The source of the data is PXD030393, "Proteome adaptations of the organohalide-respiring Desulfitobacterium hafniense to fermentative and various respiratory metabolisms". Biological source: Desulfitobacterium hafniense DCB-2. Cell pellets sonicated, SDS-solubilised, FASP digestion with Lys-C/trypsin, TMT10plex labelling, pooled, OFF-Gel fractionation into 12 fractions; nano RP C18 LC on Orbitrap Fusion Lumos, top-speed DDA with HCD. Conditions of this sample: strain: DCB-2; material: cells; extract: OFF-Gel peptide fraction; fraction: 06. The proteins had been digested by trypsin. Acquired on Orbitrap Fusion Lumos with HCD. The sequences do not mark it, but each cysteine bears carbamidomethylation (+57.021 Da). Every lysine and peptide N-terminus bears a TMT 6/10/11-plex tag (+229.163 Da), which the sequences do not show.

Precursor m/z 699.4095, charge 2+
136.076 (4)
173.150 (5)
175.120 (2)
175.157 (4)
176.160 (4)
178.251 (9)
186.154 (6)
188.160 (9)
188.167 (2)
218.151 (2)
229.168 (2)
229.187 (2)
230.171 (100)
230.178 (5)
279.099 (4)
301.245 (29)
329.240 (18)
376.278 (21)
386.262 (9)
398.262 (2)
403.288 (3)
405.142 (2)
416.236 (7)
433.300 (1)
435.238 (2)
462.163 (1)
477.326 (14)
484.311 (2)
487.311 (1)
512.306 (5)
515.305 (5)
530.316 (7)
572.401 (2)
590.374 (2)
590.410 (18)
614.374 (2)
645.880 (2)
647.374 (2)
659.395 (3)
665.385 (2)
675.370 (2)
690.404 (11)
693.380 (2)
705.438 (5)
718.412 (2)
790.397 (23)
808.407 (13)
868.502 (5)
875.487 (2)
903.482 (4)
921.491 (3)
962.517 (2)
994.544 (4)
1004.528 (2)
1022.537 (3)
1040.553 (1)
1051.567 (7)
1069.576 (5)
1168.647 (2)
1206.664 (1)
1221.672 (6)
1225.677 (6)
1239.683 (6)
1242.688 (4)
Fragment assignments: whole tag at 230.171, b5-H2O at 790.397, y1 at 376.278, y3 at 590.410, y2 at 477.326, b5 at 808.407, parent-H2O(2+) at 690.404, b3 at 530.316, y4 at 705.438, y5 at 868.502, b3-H2O at 512.306, a7 at 994.544, b6-H2O at 903.482, immonium Y at 136.076, b7 at 1022.537, b6 at 921.491, b7-H2O at 1004.528, b4 at 693.380, b4-H2O at 675.370, y3-H2O at 572.401, a4 at 665.385
Plausible peptides:
1. TAQYDLTK 0.70
2. something unlisted 0.30
Precursor neutral mass: 1396.804 Da